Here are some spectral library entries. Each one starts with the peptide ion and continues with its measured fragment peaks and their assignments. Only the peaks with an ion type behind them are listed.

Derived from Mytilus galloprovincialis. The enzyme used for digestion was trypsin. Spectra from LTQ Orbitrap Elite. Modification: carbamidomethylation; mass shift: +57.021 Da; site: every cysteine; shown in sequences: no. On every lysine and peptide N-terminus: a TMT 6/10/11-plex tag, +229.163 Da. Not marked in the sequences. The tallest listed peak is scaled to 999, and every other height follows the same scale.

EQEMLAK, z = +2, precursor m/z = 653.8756
1. 230.170 <999> (whole tag)
2. 331.217 <135> (a1)
3. 359.213 <271> (b1)
4. 376.275 <324> (y1)
5. 430.284 <36> (y2-17)
6. 447.313 <194> (y2)
7. 459.273 <58> (a2)
8. 487.271 <197> (b2)
9. 588.313 <88> (a3)
10. 616.313 <396> (b3)
11. 691.437 <147> (y4)
12. 747.354 <346> (b4)
13. 931.477 <141> (b6)
How sure: very high, 99%